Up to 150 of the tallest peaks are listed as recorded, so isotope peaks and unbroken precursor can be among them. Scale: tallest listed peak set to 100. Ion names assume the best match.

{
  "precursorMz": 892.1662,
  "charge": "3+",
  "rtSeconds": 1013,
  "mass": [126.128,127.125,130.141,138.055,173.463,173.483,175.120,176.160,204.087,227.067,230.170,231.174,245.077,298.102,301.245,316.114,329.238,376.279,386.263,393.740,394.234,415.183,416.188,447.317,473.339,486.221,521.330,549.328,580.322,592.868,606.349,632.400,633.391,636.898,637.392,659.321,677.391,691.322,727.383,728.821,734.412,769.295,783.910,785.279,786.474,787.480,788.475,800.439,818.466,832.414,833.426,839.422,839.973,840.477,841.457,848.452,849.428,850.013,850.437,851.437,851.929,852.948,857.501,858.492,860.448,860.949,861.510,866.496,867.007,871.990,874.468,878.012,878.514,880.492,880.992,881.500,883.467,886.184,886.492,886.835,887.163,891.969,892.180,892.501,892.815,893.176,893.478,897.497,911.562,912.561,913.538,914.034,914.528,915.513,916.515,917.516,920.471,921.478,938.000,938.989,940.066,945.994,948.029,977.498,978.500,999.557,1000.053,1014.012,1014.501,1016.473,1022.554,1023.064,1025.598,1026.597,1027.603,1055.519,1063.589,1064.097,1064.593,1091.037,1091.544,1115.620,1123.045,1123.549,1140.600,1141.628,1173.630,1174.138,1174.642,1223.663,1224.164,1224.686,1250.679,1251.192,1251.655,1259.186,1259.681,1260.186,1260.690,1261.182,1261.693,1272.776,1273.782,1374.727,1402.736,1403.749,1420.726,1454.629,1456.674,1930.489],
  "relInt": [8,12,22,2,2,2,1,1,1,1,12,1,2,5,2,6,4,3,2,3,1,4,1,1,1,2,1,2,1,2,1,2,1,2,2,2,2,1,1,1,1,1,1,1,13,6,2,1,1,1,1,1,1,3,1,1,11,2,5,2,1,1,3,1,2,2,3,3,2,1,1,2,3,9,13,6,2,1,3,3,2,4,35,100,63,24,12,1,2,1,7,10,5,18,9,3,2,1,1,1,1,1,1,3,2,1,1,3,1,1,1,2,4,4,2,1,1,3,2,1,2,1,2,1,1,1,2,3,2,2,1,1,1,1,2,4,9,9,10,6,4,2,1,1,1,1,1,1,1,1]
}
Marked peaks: [(376.28, "y1 +K[TMT6plex]"), (447.32, "y2 +A"), (632.40, "y5 +GGA"), (818.47, "y7 +GE"), (915.51, "y8 +P"), (1272.78, "y9 +K[TMT6plex]"), (636.90, "y9^2+"), (878.01, "y14^2+"), (913.54, "y15^2+ +A"), (999.56, "y17^2+ +GN[Deamidated]"), (1063.59, "y19^2+ +GA"), (1173.63, "y21^2+ +GY"), (329.24, "b1 +[TMT6plex]-V"), (386.26, "b2 +G"), (549.33, "b3 +Y"), (606.35, "b4 +G"), (677.39, "b5 +A"), (734.41, "b6 +G"), (849.43, "b7 +N[Deamidated]"), (920.47, "b8 +A"), (977.50, "b9 +G"), (1402.74, "b13"), (880.49, "b14^2+ +K[TMT6plex]"), (800.44, "y7-H2O"), (897.50, "y8-H2O"), (832.41, "b7-NH3"), (871.99, "b14-NH3^2+"), (301.25, "a1"), (521.33, "a3"), (1374.73, "a13"), (886.18, "precursor-H2O^3+"), (886.49, "precursor-NH3^3+"), (230.17, "intact tag"), (126.13, "tag reporter"), (127.13, "tag reporter"), (130.14, "tag reporter"), (231.17, "intact tag iso1"), (850.44, "b7 iso1"), (851.44, "b7 iso2"), (878.51, "y14^2+ iso1"), (880.99, "b14^2+ iso1"), (881.50, "b14^2+ iso2"), (914.03, "y15^2+ iso1"), (914.53, "y15^2+ iso2"), (916.52, "y8 iso1"), (917.52, "y8 iso2"), (921.48, "b8 iso1"), (978.50, "b9 iso1"), (1000.05, "y17^2+ iso1"), (1064.10, "y19^2+ iso1"), (1064.59, "y19^2+ iso2"), (1174.14, "y21^2+ iso1"), (1174.64, "y21^2+ iso2"), (1273.78, "y9 iso1"), (1403.75, "b13 iso1")]
Possible sequences:
#1 [TMT6plex]-VGYGAGN[Deamidated]AGPQTVK[TMT6plex]PGEGGAAK[TMT6plex]	near certain
PTMs: a TMT 6/10/11-plex tag on the N-terminus, deamidation on N7, a TMT 6/10/11-plex tag on K14 and a TMT 6/10/11-plex tag on K22 | Precursor error: +2.7 ppm | Intensity explained: 34% | Bonds covered: 15 of 21 | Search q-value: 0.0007 | Neutral mass: 2673.477 Da | Residues the ladder does not order: P10-V13, G16-E17, G18-A20

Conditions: Organism(s): Chlamydomonas reinhardtii. Recorded for this sample: material: extracellular vesicles from culture medium. The digest was prepared with trypsin. These are HCD spectra acquired on Orbitrap Fusion.